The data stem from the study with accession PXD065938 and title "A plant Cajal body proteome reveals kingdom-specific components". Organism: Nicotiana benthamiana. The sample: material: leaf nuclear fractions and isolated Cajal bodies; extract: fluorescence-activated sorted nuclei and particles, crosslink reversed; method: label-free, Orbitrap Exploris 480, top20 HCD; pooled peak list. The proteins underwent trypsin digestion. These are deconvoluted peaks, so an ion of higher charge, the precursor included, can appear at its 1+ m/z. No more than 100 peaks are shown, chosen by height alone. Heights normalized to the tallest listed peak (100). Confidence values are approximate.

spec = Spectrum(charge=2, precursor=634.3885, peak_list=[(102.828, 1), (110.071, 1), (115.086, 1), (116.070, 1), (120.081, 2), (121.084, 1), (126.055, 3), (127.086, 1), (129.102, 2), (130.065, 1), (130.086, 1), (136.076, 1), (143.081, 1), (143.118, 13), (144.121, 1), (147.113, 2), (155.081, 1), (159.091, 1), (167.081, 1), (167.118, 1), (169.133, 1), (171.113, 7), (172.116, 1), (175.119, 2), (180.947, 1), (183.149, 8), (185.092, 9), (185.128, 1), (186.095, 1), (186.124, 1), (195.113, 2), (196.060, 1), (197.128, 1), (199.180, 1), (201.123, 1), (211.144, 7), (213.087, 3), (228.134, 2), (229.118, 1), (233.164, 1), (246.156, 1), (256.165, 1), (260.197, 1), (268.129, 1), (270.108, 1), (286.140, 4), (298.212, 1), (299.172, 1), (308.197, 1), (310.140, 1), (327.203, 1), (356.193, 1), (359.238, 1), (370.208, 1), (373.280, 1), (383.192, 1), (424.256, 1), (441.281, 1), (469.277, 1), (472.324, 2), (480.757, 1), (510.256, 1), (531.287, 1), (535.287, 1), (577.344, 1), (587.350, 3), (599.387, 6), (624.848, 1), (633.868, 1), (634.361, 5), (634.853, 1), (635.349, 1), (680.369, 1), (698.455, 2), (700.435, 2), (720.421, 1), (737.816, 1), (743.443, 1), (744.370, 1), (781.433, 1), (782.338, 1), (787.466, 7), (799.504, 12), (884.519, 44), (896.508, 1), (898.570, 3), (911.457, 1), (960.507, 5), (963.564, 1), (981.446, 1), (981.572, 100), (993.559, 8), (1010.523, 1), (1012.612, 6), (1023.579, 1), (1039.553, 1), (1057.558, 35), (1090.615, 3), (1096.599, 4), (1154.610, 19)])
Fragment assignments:
  175.119 y_1+
  599.387 y_5+
  698.455 y_6+
  799.504 y_7+
  898.570 y_8+
  1012.612 y_9+
  143.081 b_2+
  256.165 b_3+
  370.208 b_4+
  469.277 b_5+
  115.086 a_2+
  441.281 a_5+
Best hit: AAINVTVPLLTR
Confidence in the match: fairly confident, 90%
Other contenders: -
Elemental formula: C57H102N16O16; Matched intensity: 10%; Bond coverage: 7 of 11; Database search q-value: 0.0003; Neutral mass: 1266.762 Da; Order not shown by the fragments: P8-T11